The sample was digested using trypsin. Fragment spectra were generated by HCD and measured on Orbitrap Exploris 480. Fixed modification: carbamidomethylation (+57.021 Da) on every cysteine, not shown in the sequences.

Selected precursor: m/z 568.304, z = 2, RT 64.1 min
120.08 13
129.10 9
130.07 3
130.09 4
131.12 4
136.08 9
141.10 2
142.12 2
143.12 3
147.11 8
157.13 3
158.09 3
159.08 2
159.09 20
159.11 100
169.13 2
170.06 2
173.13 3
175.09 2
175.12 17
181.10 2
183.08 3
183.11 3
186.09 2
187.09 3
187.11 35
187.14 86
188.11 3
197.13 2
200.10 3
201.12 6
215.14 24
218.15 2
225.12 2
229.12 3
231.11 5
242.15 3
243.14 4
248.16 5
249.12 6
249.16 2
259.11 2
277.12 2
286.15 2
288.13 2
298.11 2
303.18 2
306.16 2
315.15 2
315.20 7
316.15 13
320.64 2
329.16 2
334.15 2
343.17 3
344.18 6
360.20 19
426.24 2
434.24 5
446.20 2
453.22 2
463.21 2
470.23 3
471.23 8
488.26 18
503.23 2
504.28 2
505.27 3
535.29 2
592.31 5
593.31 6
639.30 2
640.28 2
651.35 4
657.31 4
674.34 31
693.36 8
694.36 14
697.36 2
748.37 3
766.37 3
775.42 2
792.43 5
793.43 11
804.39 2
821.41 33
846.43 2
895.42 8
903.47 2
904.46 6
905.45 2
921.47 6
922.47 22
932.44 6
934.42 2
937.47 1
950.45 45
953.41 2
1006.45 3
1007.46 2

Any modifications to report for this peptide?
No modifications to list.

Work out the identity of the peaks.
a2 187.14, b2 215.14, imm(W) 159.09, y1-H2O 129.10, y1 147.11, y6 693.36, y8 921.47, b3 344.18, y3 434.24, y2 248.16, y7 792.43, y5 592.31, y1-NH3 130.09, y4 535.29, b2-H2O 197.13

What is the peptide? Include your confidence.
  TLEVTGTWTK - very high
Probably co-isolated: SVEFWQGQR [z=2] - y1 175.12, b2 187.11, y2 303.18, b3 316.15, y3 360.20, y4 488.26, y5 674.34, y6 821.41, y7 950.45